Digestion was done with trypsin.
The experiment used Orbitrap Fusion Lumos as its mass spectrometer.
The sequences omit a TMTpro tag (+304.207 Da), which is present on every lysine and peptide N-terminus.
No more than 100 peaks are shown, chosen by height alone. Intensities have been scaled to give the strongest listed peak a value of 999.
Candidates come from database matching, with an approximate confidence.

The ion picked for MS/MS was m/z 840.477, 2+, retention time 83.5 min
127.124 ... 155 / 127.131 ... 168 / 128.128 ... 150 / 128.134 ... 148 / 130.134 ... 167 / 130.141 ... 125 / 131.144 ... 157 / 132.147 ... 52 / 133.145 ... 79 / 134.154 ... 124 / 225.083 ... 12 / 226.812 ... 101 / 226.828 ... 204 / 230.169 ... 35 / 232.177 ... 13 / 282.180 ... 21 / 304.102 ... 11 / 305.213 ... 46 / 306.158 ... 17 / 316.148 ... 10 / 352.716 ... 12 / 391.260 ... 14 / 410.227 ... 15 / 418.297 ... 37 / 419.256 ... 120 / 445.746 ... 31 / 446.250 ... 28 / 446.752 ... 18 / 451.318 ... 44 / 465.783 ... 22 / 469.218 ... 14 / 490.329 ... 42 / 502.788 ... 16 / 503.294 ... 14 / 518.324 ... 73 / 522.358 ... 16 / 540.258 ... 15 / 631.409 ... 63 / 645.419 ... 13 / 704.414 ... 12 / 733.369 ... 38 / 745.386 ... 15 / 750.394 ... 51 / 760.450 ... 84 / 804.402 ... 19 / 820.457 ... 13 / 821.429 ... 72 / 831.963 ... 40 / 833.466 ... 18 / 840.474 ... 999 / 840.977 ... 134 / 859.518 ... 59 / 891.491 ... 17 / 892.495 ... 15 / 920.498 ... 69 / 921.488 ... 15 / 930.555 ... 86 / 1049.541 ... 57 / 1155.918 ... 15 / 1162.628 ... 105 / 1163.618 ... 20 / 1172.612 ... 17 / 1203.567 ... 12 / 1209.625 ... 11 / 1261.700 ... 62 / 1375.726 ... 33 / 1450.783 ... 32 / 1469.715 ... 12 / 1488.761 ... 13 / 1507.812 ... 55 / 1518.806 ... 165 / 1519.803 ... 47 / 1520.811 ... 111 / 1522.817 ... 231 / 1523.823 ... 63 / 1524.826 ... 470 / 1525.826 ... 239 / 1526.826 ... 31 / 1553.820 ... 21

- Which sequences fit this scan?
  - NVIEVAPLAYMR, near certain

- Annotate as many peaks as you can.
  306.158: y(2), 469.218: y(3), 540.258: y(4), 750.394: y(6), 821.429: y(7), 920.498: y(8), 1049.541: y(9), 1162.628: y(10), 1261.700: y(11), 419.256: b(1), 518.324: b(2), 631.409: b(3), 760.450: b(4), 859.518: b(5), 930.555: b(6), 733.369: y(6)-NH3, 804.402: y(7)-NH3, 391.260: a(1), 490.329: a(2), 831.963: p-NH3^2, 840.474: p^2, 282.180: int APL, 305.213: tag ion, 127.124: tag reporter, 127.131: tag reporter, 128.128: tag reporter, 128.134: tag reporter, 130.134: tag reporter, 130.141: tag reporter, 131.144: tag reporter, 132.147: tag reporter, 133.145: tag reporter, 134.154: tag reporter, 840.977: p^2 iso1

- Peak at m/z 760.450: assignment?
  The ion b(4) accounts for m/z 760.450: the first 4 residues (NVIE), charge 1+.

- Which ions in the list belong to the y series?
  y2, y3, y4, y6, y7, y8, y9, y10 and y11.